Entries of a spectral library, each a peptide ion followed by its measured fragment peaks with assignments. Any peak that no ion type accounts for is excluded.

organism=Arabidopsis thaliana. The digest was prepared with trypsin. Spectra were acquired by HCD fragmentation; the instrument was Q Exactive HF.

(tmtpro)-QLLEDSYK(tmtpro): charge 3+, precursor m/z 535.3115
x = 102.055; rel_int = 14.6; assignment = immonium E
x = 136.076; rel_int = 98.2; assignment = immonium Y
x = 305.214; rel_int = 24.8; assignment = tag ion
x = 405.279; rel_int = 6.1; assignment = a(1)
x = 433.273; rel_int = 55.4; assignment = b(1)
x = 451.320; rel_int = 100.0; assignment = y(1)
x = 518.363; rel_int = 8.5; assignment = a(2)
x = 546.358; rel_int = 55.8; assignment = b(2)
x = 614.383; rel_int = 11.6; assignment = y(2)
x = 659.441; rel_int = 13.7; assignment = b(3)
x = 701.415; rel_int = 5.1; assignment = y(3)
x = 788.483; rel_int = 4.2; assignment = b(4)
x = 816.442; rel_int = 3.7; assignment = y(4)
x = 903.511; rel_int = 3.6; assignment = b(5)
Confidence: 99%

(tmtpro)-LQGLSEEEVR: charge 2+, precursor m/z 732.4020
x = 101.071; rel_int = 31.6; assignment = immonium Q
x = 102.055; rel_int = 42.1; assignment = immonium E
x = 158.092; rel_int = 18.7; assignment = y(1)-NH3
x = 175.119; rel_int = 89.6; assignment = y(1)
x = 257.161; rel_int = 15.4; assignment = y(2)-NH3
x = 274.187; rel_int = 100.0; assignment = y(2)
x = 305.214; rel_int = 31.3; assignment = tag ion
x = 403.229; rel_int = 17.6; assignment = y(3)
x = 418.298; rel_int = 31.1; assignment = b(1)
x = 532.272; rel_int = 22.2; assignment = y(4)
x = 918.450; rel_int = 16.7; assignment = y(8)
x = 1046.508; rel_int = 15.5; assignment = y(9)
Confidence: 99%

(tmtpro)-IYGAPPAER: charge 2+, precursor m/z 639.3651
x = 112.087; rel_int = 14.5; assignment = immonium R-NH3
x = 136.076; rel_int = 19.6; assignment = immonium Y
x = 158.093; rel_int = 14.5; assignment = y(1)-NH3
x = 175.119; rel_int = 100.0; assignment = y(1)
x = 266.150; rel_int = 29.0; assignment = internal-APP
x = 305.214; rel_int = 90.9; assignment = tag ion
x = 390.304; rel_int = 31.5; assignment = a(1)
x = 395.193; rel_int = 16.5; assignment = internal-PPAE
x = 418.299; rel_int = 45.0; assignment = b(1)
x = 455.226; rel_int = 12.2; assignment = y(4)-NH3
x = 552.278; rel_int = 64.8; assignment = y(5)-NH3
x = 569.305; rel_int = 37.7; assignment = y(5)
x = 581.364; rel_int = 8.4; assignment = b(2)
x = 681.425; rel_int = 11.5; assignment = a(4)
x = 697.364; rel_int = 15.7; assignment = y(7)
x = 709.421; rel_int = 48.3; assignment = b(4)
x = 860.425; rel_int = 42.1; assignment = y(8)
Confidence: 95%

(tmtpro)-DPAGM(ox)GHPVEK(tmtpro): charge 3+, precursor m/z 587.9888
x = 110.072; rel_int = 94.9; assignment = immonium H
x = 305.214; rel_int = 53.1; assignment = tag ion
x = 420.241; rel_int = 47.9; assignment = b(1)
x = 451.320; rel_int = 100.0; assignment = y(1)
x = 562.352; rel_int = 6.3; assignment = y(2)-H2O
x = 580.367; rel_int = 25.2; assignment = y(2)
x = 645.352; rel_int = 16.0; assignment = b(4)
x = 679.436; rel_int = 12.3; assignment = y(3)
x = 776.484; rel_int = 42.1; assignment = y(4)
x = 785.411; rel_int = 16.8; assignment = b(6)-CH4SO
x = 849.409; rel_int = 9.3; assignment = b(6)
x = 952.555; rel_int = 74.4; assignment = y(6)-H2O
Confidence: 99%